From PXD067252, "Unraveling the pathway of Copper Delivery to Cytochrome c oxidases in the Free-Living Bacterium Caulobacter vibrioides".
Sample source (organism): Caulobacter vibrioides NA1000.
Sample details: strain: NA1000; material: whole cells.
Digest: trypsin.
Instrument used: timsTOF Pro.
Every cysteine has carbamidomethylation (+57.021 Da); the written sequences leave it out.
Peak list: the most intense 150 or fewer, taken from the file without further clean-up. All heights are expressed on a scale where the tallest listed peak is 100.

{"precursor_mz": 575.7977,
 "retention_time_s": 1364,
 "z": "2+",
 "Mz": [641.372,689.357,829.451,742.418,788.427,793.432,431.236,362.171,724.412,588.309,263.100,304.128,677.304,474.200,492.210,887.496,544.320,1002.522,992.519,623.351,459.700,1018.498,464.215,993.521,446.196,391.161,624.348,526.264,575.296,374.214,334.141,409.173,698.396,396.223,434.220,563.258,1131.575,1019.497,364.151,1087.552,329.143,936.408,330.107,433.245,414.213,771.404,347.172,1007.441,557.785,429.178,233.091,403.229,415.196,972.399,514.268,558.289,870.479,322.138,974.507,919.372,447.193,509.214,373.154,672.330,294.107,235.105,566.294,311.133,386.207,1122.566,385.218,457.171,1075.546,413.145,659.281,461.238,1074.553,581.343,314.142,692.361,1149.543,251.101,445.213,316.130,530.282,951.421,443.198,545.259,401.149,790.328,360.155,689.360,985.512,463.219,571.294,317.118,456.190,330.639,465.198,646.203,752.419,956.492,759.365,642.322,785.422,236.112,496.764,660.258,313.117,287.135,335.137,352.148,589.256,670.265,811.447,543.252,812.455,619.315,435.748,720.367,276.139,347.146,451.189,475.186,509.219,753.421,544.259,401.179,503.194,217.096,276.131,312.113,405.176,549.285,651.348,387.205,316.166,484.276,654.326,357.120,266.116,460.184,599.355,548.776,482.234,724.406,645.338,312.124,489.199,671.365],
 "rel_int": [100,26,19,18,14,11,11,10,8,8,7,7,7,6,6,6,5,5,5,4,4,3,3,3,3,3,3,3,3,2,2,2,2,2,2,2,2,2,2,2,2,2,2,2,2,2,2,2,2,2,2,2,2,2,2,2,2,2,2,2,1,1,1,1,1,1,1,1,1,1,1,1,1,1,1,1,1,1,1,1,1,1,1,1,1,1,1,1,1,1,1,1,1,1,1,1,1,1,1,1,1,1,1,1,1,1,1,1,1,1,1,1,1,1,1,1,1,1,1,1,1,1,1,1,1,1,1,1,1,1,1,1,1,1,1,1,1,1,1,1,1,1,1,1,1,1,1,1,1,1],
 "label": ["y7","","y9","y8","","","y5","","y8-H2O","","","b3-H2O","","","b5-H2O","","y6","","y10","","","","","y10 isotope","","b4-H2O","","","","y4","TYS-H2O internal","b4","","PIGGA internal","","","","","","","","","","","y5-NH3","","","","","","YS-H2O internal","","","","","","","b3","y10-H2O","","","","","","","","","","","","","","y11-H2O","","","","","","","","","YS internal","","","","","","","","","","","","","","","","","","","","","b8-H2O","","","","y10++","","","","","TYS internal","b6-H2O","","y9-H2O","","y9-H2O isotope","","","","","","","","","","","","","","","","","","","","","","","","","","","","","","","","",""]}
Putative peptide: GTYSTPIGGAAR
Confidence: confident
Modifications: none
Chemical formula: C49H79N15O17
Theoretical neutral mass: 1149.5778 Da
Share of listed intensity explained: 47%
Protein's organism: Caulobacter vibrioides
Observed mass: 1149.581 Da
Residues whose order the peaks leave open: G1-T2, G9-R12
Likely also present: FDVVTGQQQK [z=2] - 362.17 [b3]; 403.23 [y3]; 461.24 [b4]; 588.31 [y5]; 689.36 [y6]; 788.43 [y7]; 887.50 [y8]; 1002.52 [y9]